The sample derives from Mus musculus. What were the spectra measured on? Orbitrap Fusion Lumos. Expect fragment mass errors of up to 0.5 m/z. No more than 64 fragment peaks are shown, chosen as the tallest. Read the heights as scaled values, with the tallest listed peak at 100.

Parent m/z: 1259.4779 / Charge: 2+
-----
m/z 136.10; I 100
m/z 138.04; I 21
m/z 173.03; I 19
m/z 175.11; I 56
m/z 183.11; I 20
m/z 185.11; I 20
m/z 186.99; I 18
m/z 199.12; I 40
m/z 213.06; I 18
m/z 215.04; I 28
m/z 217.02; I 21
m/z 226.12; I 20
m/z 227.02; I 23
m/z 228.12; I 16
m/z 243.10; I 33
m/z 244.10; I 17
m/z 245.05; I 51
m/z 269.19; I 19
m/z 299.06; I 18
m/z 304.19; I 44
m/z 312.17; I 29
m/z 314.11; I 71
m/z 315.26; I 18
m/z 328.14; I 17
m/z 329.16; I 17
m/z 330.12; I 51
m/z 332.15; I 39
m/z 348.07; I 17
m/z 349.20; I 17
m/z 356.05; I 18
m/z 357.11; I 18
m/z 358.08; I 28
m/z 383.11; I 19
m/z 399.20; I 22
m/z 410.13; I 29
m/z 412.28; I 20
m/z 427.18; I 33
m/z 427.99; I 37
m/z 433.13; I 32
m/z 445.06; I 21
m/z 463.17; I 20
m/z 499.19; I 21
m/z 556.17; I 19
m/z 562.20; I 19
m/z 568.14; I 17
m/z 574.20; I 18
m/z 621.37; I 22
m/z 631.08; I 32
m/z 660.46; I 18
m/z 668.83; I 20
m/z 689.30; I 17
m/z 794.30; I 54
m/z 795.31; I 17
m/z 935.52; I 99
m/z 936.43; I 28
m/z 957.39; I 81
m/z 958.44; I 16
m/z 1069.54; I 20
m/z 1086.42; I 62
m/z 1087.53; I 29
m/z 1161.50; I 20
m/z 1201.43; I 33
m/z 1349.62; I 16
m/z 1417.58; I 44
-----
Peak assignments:
136.10: Imm-Y
175.11: y1+
243.10: b2-H2O+
304.19: y2+
348.07: a3+
358.08: b3-H2O+
433.13: y3+
562.20: y4+
574.20: b5-H2O+
631.08: y5-H3PO4+
794.30: y6-H3PO4+
795.31: y6-H3PO4+ iso1
957.39: y7-H3PO4+
958.44: y7-H3PO4+ iso1
1086.42: y8-H3PO4+
1087.53: y8-H3PO4+ iso1
1201.43: y9-H3PO4+
1417.58: y11-H3PO4+
ID: EMDESLANLSEDEYYS[Phospho]EEER [firm, 98%]
Elemental formula: C100H149N24O48PS; Bonds covered: 4 of 19; Species: Mus musculus; Residues whose order the peaks leave open: E1-S16